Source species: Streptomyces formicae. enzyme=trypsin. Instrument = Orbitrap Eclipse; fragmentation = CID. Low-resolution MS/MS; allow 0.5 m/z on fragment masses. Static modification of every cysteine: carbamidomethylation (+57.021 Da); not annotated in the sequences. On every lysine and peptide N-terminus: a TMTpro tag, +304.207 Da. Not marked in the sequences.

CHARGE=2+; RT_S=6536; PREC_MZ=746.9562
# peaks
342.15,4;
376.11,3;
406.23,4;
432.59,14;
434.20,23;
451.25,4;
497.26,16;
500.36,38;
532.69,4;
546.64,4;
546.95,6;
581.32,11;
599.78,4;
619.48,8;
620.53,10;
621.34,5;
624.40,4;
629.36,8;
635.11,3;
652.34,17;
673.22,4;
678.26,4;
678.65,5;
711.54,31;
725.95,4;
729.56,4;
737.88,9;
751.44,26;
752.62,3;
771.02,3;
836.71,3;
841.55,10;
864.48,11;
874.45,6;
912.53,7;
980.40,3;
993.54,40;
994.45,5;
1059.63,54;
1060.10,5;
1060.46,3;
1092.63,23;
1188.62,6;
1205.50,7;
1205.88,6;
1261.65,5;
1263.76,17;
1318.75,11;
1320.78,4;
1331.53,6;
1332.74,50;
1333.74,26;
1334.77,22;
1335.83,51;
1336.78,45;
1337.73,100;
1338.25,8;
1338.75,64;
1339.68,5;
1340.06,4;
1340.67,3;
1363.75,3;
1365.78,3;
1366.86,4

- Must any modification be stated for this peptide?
  Nope.

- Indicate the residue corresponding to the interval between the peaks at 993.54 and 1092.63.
  Delta = 99.09; match: valine (V) (residue mass 99.07).

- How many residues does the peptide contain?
  Length: 10 residues.

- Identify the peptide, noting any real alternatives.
  EFAVLEVLLR, probability 0.99

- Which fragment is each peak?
  406.23 (a(1)), 434.20 (b(1)), 500.36 (y(4)), 581.32 (b(2)), 624.40 (a(3)), 629.36 (y(5)), 652.34 (b(3)), 737.88 (precursor-H2O^2), 751.44 (b(4)), 752.62 (b(4) M+1), 841.55 (y(7)), 864.48 (b(5)), 912.53 (y(8)), 993.54 (b(6)), 994.45 (b(6) M+1), 1059.63 (y(9)), 1092.63 (b(7)), 1318.75 (b(9))

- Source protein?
  Transcriptional regulatory protein CutR (KY5_5991, A0A291QH18), residues 154 to 163.

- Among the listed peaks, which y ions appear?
  y4, y5, y7, y8 and y9.